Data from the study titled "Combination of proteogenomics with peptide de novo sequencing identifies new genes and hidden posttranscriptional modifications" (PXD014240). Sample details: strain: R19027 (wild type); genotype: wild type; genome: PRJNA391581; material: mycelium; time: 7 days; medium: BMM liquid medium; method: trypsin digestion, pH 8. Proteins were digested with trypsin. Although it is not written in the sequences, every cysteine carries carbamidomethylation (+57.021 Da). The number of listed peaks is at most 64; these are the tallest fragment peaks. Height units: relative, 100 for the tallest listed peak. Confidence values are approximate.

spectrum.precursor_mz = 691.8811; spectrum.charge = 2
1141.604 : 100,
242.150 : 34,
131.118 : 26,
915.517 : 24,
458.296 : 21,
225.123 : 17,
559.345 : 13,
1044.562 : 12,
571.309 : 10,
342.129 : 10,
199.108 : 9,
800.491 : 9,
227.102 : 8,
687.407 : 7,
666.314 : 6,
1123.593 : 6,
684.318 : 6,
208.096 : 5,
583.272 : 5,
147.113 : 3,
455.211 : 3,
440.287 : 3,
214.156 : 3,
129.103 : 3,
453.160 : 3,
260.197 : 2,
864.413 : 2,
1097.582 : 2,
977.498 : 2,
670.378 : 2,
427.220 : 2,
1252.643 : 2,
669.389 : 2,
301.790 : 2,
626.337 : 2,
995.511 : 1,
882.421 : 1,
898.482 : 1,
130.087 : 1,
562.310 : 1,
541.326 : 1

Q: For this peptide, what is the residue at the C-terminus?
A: K = lysine.

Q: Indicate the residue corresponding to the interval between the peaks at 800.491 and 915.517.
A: Here the gap is 115.026, a match for aspartate (D) with its residue mass of 115.027.

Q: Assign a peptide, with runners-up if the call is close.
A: IQPEDLQTPTLK
Match confidence: secure
Close rivals: none

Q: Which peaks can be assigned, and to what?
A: 129.10 y1-H2O | 130.09 y1-NH3 | 147.11 y1 | 199.11 int TP | 214.16 a2 | 225.12 b2-NH3 | 227.10 int PE | 242.15 b2 | 260.20 y2 | 342.13 int PED | 440.29 y4-H2O | 455.21 int PEDL | 458.30 y4 | 559.35 y5 | 562.31 y10-H2O^2+ | 571.31 y10^2+ | 583.27 b5 | 626.34 y11-H2O^2+ | 669.39 y6-H2O | 670.38 y6-NH3 | 684.32 int PEDLQT | 687.41 y6 | 800.49 y7 | 898.48 y8-NH3 | 915.52 y8 | 1044.56 y9 | 1123.59 y10-H2O | 1141.60 y10 | 1252.64 y11-NH3

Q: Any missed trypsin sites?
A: None were missed.

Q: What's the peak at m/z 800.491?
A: The ion at m/z 800.491 is y7, corresponding to the last 7 residues (LQTPTLK), charge 1+.

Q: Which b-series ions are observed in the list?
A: b2 and b5.